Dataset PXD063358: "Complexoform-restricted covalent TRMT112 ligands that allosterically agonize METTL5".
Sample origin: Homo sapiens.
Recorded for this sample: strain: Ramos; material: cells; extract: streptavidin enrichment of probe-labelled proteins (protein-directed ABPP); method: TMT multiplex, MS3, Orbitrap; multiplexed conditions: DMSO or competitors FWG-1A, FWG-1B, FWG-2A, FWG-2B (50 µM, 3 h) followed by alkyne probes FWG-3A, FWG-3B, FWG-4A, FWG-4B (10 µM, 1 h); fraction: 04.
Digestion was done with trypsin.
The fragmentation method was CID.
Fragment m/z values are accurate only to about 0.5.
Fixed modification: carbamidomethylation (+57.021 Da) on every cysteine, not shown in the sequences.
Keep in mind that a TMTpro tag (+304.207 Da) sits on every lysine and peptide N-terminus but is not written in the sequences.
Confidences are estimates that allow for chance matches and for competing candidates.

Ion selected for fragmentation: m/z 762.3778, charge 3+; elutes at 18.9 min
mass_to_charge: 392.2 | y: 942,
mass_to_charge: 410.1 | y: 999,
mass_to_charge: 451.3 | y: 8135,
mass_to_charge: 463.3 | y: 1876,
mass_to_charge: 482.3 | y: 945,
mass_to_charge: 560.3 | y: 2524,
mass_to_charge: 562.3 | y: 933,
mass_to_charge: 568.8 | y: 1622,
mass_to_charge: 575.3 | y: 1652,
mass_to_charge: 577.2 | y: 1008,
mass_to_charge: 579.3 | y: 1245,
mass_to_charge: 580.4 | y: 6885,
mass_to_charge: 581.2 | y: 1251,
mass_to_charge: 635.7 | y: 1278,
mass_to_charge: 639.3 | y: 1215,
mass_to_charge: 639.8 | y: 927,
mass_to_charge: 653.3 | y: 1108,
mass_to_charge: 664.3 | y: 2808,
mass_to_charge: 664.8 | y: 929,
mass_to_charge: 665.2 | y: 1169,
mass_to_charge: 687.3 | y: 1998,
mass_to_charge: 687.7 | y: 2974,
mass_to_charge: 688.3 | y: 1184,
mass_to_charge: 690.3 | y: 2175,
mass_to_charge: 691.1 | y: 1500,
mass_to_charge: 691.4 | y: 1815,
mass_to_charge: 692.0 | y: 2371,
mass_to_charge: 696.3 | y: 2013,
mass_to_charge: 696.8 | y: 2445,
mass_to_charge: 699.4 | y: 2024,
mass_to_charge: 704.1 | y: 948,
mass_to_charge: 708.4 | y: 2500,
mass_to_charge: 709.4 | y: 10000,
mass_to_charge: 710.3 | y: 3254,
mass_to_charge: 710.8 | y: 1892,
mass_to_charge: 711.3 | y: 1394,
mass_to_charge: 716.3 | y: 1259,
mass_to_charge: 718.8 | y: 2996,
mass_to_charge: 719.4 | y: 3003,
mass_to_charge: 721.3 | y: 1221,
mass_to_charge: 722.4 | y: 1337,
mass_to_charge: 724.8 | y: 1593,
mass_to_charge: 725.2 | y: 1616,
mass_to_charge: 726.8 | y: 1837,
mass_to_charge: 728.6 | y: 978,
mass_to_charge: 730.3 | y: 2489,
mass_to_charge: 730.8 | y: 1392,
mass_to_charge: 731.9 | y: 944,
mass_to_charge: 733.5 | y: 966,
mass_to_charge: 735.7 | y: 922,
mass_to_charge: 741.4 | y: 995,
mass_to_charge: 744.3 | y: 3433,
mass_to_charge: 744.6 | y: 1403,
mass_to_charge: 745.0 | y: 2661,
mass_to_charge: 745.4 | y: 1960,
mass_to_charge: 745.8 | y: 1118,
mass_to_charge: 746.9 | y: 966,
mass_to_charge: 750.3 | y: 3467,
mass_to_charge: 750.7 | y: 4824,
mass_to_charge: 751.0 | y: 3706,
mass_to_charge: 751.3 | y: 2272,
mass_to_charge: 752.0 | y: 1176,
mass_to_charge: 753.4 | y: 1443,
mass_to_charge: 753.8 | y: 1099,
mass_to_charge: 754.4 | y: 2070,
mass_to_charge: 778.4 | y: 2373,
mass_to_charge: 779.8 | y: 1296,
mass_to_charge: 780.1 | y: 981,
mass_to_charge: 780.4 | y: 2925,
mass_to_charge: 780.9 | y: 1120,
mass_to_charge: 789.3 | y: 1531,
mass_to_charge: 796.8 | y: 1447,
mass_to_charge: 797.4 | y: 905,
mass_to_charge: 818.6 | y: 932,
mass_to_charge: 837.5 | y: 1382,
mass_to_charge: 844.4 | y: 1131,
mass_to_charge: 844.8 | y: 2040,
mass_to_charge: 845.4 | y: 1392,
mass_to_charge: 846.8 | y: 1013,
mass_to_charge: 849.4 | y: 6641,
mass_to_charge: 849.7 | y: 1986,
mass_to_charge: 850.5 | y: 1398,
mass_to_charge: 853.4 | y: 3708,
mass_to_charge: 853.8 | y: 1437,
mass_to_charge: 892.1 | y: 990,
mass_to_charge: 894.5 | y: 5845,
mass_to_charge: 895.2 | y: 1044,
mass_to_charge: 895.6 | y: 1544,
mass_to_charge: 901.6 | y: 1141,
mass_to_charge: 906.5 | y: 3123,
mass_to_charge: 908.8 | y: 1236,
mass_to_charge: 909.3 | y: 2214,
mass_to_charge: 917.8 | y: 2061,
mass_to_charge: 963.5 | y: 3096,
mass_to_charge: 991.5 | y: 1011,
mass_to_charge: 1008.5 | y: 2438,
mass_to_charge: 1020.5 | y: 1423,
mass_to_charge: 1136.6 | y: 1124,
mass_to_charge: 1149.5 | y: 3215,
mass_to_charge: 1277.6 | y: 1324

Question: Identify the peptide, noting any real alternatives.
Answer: SAGGSGGAGGGEQNGQEEK
Conf.: 99%

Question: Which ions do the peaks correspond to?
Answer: b1 (392.2); y1 (451.3); b2 (463.3); b10 2+ (482.3); y2-H2O (562.3); b12 2+ (575.3); b4 (577.2); y2 (580.4); y2 iso1 (581.2); b13 2+ (639.3); b5 (664.3); y10 2+ (690.3); b14 2+ (696.3); y3 (709.4); y3 iso1 (710.3); y11 2+ (718.8); b6 (721.3); y12 2+ (754.4); b7 (778.4); y4 (837.5); b8 (849.4); b17 2+ (853.4); y5 (894.5); b9 (906.5); b10 (963.5); y6-NH3 (991.5); y6 (1008.5); b11 (1020.5); y7 (1136.6); b12 (1149.5); b13 (1277.6)